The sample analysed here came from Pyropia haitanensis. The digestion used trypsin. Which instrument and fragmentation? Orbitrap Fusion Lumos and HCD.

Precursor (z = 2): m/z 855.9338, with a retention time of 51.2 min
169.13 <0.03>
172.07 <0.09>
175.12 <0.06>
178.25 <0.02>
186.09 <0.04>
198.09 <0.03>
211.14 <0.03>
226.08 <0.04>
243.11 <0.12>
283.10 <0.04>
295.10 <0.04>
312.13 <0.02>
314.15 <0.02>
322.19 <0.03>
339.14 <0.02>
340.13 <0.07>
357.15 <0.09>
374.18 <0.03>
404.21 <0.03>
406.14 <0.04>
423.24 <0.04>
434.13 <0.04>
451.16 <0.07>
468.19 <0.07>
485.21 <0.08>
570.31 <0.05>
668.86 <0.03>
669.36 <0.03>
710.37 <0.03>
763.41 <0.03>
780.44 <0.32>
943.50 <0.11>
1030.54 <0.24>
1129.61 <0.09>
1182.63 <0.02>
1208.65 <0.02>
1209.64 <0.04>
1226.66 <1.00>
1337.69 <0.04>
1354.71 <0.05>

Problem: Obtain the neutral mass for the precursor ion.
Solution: (m/z − 1.00728) × 2 = 1709.853 Da.

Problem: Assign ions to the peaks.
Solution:
b2	172.07
y1	175.12
int(NA)	186.09
int(PI)	211.14
b3-NH3	226.08
b3	243.11
y2	322.19
b4-H2O	339.14
b4-NH3	340.13
b4	357.15
y3	423.24
b5-NH3	468.19
b5	485.21
y4	570.31
y11-H2O++	668.86
y11-H2O++ M+1	669.36
y6-NH3	763.41
y6	780.44
y7	943.50
y8	1030.54
y9	1129.61
y10-H2O	1208.65
y10-NH3	1209.64
y10	1226.66
y11-NH3	1337.69
y11	1354.71

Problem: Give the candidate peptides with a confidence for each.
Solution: GNANQPVSYPIFTFR, probability 99%

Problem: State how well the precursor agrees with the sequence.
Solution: Theoretical m/z 855.9336; mass error +0.3 ppm.

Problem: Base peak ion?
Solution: The peak at m/z 1226.66 is y10: the last 10 residues (PVSYPIFTFR), charge 1+.

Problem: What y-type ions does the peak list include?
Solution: y1, y2, y3, y4, y6, y7, y8, y9, y10 and y11.

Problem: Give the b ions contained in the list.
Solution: b2, b3, b4 and b5.